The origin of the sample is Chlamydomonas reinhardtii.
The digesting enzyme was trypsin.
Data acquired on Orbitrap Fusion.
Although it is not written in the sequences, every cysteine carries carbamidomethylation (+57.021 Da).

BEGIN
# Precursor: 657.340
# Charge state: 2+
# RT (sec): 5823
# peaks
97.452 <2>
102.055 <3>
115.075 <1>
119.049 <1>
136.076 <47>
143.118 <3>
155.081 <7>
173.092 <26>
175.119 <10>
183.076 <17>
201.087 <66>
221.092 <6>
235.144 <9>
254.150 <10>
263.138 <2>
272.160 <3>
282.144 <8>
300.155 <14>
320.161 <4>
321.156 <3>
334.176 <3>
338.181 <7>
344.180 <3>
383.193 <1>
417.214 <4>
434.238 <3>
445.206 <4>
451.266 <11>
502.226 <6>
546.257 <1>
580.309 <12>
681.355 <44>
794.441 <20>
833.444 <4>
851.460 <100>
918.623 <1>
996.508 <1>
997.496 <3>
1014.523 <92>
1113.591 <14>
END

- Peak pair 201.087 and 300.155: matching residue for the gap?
  A residue mass of 99.068, that of valine (V), matches the observed gap of 99.068.

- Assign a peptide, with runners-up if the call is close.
  EAVYGLTELYR (prob. 0.99)

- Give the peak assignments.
  175.12: y1 | 338.18: y2 | 451.27: y3 | 580.31: y4 | 681.36: y5 | 794.44: y6 | 851.46: y7 | 1014.52: y8 | 1113.59: y9 | 201.09: b2 | 300.16: b3 | 321.16: y2-NH3 | 434.24: y3-NH3 | 833.44: y7-H2O | 996.51: y8-H2O | 997.50: y8-NH3 | 183.08: b2-H2O | 282.14: b3-H2O | 445.21: b4-H2O | 502.23: b5-H2O | 102.06: a1 | 173.09: a2 | 272.16: a3 | 221.09: YG internal | 235.14: VY-CO internal | 263.14: VY internal | 320.16: VYG internal | 334.18: AVY internal | 344.18: LTE internal | 136.08: Y immonium

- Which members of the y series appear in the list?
  y1, y2, y3, y4, y5, y6, y7, y8 and y9.